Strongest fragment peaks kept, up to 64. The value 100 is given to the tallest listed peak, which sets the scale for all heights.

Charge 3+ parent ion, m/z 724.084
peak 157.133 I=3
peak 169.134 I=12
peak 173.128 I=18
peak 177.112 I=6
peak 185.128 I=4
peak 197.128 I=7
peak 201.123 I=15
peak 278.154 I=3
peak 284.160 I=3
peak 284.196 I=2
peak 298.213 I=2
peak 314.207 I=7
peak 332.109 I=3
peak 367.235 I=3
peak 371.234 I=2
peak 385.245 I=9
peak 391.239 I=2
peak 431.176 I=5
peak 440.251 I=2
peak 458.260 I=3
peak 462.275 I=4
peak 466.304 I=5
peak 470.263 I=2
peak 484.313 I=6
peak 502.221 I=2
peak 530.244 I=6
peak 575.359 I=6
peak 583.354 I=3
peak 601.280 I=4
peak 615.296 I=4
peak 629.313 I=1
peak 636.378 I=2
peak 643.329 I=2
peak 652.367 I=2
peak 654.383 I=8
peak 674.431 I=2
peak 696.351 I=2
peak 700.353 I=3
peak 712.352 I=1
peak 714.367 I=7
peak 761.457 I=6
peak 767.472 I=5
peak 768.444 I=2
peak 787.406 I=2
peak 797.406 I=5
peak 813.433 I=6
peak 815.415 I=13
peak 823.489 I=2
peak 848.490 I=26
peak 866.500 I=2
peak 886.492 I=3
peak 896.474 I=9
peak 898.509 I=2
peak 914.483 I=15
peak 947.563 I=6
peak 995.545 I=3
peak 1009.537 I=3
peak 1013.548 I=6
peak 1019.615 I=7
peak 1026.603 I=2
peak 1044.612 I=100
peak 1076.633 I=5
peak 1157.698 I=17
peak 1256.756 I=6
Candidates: {"TVLAVTDDVVLPVSSVLAIMK": "firm, 99%"}
Modified residues: none
Chemical formula: C98H172N22O30S
Monoisotopic mass: 2169.2330 Da
Matched intensity: 78%
Bond coverage: 16 of 20
Neutral mass: 2169.230 Da
Annotation: y2 at 278.15; y3 at 391.24; y4 at 462.28; y5 at 575.36; y6 at 674.43; y7 at 761.46; y8 at 848.49; y9 at 947.56; y10 at 1044.61; y11 at 1157.70; y12 at 1256.76; b2 at 201.12; b3 at 314.21; b4 at 385.25; b5 at 484.31; b8 at 815.42; b9 at 914.48; b10 at 1013.55; y10-H2O at 1026.60; b4-H2O at 367.24; b5-H2O at 466.30; b8-H2O at 797.41; b9-H2O at 896.47; b10-H2O at 995.55; a2 at 173.13; a9 at 886.49; int LA-CO at 157.13; int PV-CO at 169.13; int LA at 185.13; int PV at 197.13; int PVS at 284.16; int VLA at 284.20; int LAI at 298.21; int TDD at 332.11; int VTDD at 431.18; int PVSSV at 470.26

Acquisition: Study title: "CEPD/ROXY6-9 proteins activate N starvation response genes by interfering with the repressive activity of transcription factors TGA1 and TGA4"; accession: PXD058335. The sample was obtained from Arabidopsis thaliana. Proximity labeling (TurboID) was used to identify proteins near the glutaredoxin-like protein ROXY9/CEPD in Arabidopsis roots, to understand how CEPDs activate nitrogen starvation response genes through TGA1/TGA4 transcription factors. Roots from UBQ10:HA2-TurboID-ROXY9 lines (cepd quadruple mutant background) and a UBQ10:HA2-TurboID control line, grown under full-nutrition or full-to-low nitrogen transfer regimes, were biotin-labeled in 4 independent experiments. Experimental condition: strain: Col-0; material: root; treatment: biotin 150 µM, 1 h; extract: streptavidin pull-down of biotinylated proteins. Cleavage enzyme: trypsin. The peptides were measured on Q Exactive HF. The software merged each recognised isotope cluster into one peak at charge 1.